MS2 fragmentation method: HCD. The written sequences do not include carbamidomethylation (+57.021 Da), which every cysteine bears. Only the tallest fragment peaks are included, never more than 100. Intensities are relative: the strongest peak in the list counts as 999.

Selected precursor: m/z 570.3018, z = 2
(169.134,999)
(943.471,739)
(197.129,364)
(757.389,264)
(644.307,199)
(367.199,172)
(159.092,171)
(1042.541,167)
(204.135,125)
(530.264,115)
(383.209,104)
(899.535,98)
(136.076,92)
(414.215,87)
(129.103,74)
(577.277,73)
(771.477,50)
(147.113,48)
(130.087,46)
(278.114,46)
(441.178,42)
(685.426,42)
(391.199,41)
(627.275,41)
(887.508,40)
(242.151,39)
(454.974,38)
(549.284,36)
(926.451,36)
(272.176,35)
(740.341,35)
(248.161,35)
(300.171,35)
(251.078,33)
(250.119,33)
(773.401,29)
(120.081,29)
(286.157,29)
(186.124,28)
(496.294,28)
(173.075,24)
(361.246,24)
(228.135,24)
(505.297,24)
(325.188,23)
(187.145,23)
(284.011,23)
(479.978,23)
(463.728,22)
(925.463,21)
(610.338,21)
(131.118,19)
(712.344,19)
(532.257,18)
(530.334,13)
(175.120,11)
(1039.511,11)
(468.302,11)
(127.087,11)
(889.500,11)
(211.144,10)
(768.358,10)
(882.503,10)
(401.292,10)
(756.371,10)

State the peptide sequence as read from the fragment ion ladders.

The precursor appears at m/z 570.3018 with charge 2+; its neutral mass is 1138.589 Da.

y series read C-terminus first; origin at water plus a proton (19.018):
y1 147.113: +128.095 = K
y2 204.135: +57.022 = G
y3 367.199: +163.064 = Y
y4 530.264: +163.065 = Y
y5 644.307: +114.043 = N
y6 757.389: +113.082 = L/I
y7 943.471: +186.082 = W
y8 1042.541: +99.070 = V
Delta (MH+ - last y): 97.06 = P

The b ions, taken from the N-terminus, build up from a proton (1.007):
b2 197.129: +196.122 = possibly P + V (order not shown)
b3 383.209: +186.080 = W
b4 496.294: +113.085 = L/I
b5 610.338: +114.044 = N
b6 773.401: +163.063 = Y
Last b -> MH+ - H2O (whole peptide): 348.18 = residues left unassigned

Match: PVWLNYYGK, calculated mass 1138.581 Da. Caveat: nothing in these steps tells L from I.

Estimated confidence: firm
Fragment annotation: {"147.113": "y1", "204.135": "y2", "367.199": "y3", "530.264": "y4", "644.307": "y5", "757.389": "y6", "943.471": "y7", "1042.541": "y8", "197.129": "b2", "383.209": "b3", "496.294": "b4", "610.338": "b5", "773.401": "b6", "129.103": "y1-H2O", "130.087": "y1-NH3", "186.124": "y2-H2O", "627.275": "y5-NH3", "926.451": "y7-NH3", "463.728": "y7-NH3++", "756.371": "b6-NH3", "169.134": "a2", "468.302": "a4", "228.135": "int. LN", "250.119": "int. NY-CO", "272.176": "int. WL-CO", "278.114": "int. NY", "286.157": "int. VW", "300.171": "int. WL", "391.199": "int. LNY", "414.215": "int. WLN", "441.178": "int. NYY", "577.277": "int. WLNY", "136.076": "immonium Y", "159.092": "immonium W"}